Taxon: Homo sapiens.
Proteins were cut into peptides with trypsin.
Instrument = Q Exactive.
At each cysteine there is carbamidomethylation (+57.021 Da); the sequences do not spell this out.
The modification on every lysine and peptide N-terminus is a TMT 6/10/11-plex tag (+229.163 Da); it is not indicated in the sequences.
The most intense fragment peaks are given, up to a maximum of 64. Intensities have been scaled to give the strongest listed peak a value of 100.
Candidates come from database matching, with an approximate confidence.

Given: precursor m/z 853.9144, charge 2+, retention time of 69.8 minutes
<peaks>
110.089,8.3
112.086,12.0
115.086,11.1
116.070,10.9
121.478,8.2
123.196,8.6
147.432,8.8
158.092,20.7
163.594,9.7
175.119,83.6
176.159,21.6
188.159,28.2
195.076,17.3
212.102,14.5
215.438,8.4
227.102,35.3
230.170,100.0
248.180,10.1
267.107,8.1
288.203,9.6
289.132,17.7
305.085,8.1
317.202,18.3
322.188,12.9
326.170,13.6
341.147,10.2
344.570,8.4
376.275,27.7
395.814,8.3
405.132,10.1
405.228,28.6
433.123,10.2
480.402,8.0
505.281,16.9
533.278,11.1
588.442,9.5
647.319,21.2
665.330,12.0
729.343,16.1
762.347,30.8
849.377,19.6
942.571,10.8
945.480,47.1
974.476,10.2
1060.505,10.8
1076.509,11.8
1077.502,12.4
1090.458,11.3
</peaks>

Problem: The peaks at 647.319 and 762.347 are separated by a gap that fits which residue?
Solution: The gap amounts to 115.028; the matching residue is asparagine (N) with deamidation at residue mass 115.027.

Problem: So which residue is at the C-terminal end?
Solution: R, that is, arginine.

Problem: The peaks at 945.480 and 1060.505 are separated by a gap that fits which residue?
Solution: Observed difference: 115.025. Matching residue: asparagine (N) with deamidation. Residue mass: 115.027.

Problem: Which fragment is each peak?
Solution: cleaved tag = 230.170 | y(1) = 175.119 | y(8) = 945.480 | b(5) = 762.347 | y(3) = 405.228 | b(4) = 647.319 | y(1)-NH3 = 158.092 | b(6) = 849.377 | b(1) = 317.202 | y(2)-NH3 = 289.132 | a(3) = 505.281 | int(PEV) = 326.170 | immonium R-NH3 = 112.086 | b(8) = 1076.509 | b(3) = 533.278 | y(9) = 1060.505 | int(NPE) = 341.147

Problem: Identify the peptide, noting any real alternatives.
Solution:
1. SSENN[+0.9840]SLNPEVMR (0.99)

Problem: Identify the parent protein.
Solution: Chromodomain Y-like protein (CDYL, Q9Y232), residues 361 to 373.

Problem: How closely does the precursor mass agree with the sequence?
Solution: Theoretical m/z 853.9145; mass error -0.1 ppm.